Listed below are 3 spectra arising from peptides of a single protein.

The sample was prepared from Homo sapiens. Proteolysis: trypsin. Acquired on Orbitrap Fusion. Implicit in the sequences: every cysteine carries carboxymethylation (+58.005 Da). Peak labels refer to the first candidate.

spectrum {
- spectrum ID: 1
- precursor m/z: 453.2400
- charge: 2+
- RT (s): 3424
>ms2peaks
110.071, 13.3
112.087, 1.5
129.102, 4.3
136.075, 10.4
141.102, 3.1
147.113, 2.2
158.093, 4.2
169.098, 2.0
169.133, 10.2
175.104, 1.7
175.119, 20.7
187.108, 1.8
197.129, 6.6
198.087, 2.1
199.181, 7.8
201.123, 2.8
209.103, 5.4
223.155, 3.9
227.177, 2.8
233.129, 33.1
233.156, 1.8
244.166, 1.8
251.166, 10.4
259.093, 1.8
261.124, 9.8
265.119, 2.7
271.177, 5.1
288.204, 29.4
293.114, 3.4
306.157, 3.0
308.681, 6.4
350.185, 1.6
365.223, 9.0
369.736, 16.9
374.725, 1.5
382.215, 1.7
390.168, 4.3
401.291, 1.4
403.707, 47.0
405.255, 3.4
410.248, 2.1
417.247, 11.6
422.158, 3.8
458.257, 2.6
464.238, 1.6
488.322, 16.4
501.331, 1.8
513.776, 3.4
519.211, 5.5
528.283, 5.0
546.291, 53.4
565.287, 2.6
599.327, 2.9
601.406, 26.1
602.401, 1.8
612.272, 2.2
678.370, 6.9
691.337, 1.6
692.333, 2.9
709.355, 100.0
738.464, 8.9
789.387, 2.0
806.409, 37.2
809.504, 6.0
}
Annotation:
112.09: immonium R-17
136.08: immonium Y
158.09: y1-17
169.13: a2
175.12: y1
197.13: b2
233.13: int PY-28
259.09: int EE
261.12: int PY
265.12: int YE-28
271.18: y2-17
288.20: y2
293.11: int YE
390.17: int PYE
403.71: y6^2
417.25: y3
422.16: int YEE
519.21: int PYEE
528.28: y4-18
546.29: y4
691.34: y5-18
692.33: y5-17
709.36: y5
789.39: y6-17
806.41: y6
Rank 1: VPYEEIR
Confidence: very strong
Next best: none

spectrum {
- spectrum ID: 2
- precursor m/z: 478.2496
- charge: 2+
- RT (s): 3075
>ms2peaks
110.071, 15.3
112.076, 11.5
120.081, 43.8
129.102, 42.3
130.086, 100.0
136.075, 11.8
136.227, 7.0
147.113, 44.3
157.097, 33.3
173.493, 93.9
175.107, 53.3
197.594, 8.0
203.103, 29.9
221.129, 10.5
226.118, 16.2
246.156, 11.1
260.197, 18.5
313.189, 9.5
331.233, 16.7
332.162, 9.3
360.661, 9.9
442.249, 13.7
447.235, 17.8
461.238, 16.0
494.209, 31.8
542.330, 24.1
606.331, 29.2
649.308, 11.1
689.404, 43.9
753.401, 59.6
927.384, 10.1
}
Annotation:
120.08: immonium F
129.10: y1-18
130.09: y1-17
147.11: y1
175.11: a2
203.10: b2
260.20: y2
313.19: int QAI
331.23: y3
332.16: b3-18
494.21: int FM(ox)QA
542.33: y5-64
606.33: y5
689.40: y6-64
753.40: y6
Rank 1: TTFM(ox)QAIK
Confidence: very strong
Next best: none

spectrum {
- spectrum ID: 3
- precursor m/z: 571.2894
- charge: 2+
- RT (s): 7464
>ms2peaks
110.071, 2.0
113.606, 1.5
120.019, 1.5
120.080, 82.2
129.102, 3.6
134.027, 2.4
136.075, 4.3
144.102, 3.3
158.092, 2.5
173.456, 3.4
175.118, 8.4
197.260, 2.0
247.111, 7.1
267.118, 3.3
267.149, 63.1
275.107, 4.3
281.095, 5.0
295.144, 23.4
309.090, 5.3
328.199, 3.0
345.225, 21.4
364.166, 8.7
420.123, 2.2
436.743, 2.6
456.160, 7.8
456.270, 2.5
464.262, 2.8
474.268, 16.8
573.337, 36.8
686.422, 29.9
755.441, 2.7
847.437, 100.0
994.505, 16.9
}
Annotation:
120.08: immonium F
158.09: y1-17
175.12: y1
247.11: int CI-28
267.15: a2
275.11: int CI
281.10: int FC-28
295.14: b2
309.09: int FC
328.20: y3-17
345.23: y3
456.16: b3
474.27: y4
573.34: y5
686.42: y6
847.44: y7
994.51: y8
Rank 1: FFCIVEGLR
Confidence: very strong
Next best: none

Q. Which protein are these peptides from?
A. Protein diaphanous homolog 3 (DIAPH3, Q9NSV4).

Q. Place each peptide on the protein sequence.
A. FFCIVEGLR (323-331), VPYEEIR (732-738), TTFMQAIK (1006-1013).

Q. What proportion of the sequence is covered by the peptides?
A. They account for 24 of the protein's 1193 residues (2%).